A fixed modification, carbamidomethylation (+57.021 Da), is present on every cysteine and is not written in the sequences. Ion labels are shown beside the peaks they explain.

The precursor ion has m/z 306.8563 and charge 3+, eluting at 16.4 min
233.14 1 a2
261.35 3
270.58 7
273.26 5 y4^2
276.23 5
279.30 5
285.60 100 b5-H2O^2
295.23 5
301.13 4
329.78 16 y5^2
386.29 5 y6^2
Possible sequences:
1. M(+15.99)LILTRR (near certain)
PTMs: oxidation on M1
Formula: C39H75N13O10S
Calculated monoisotopic mass: 917.5481 Da
Share of listed intensity explained: 81%
Protein's organism: Vibrio cholerae
Observed mass: 917.547 Da
Residues whose order the peaks leave open: L4-R7

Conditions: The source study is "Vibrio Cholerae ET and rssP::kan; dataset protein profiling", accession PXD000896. Sample from Vibrio cholerae. The study asks how the rhomboid-like protease rhombosortase (RssP) affects the release of GlyGly-CTERM proteins such as the serine protease VesB by Vibrio cholerae. Culture supernatants of wild type and an rssP::kan insertion mutant grown in LB were pooled from three experiments, separated by SDS-PAGE into ten gel segments and compared by spectral counting. Experimental condition: strain: N16961 (El Tor O1); material: culture supernatant; genotype: rssP::kan (rhombosortase VC1981 insertion mutant); medium: LB broth; fraction: gel segment 10. Digestion: trypsin. Which instrument? LTQ Orbitrap Velos. Expect fragment mass errors of up to 0.5 m/z.